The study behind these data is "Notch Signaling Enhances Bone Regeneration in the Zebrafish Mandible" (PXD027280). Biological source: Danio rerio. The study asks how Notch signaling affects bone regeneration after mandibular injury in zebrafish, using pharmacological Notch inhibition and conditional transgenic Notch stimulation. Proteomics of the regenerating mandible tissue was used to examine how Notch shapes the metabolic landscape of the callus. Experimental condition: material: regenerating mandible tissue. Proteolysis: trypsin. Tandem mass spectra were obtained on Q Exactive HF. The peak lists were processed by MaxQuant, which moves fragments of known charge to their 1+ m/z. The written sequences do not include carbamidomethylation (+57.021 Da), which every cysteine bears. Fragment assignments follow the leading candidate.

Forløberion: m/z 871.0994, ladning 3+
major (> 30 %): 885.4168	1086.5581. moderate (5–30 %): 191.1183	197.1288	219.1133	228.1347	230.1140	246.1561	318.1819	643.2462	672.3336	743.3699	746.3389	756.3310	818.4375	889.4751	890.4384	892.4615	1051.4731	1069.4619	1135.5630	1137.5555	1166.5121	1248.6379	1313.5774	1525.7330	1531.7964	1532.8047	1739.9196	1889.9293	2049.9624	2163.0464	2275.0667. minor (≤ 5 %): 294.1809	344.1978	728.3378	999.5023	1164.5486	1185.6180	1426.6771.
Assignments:
internal FA-CO	191.1183
internal VP	197.1288
internal FA	219.1133
y2	246.1561
internal VFA	318.1819
internal PVF	344.1978
b5	643.2462
y6	672.3336
a6	728.3378
y7	743.3699
b6	756.3310
y8	890.4384
b9	1069.4619
y10	1086.5581
b10	1166.5121
y11	1185.6180
b11	1313.5774
b12	1426.6771
b13	1525.7330
Candidate: FNDEHIPESPFLVPVFAPVDDAR - almost certain, 99%
Modifications: none
Elemental formula: C121H175N29O36
Precursor error: +0.4 ppm
From protein: Filamin-B isoform X1 (flnba, A0AC58GU10)
Protein positions: 2267-2289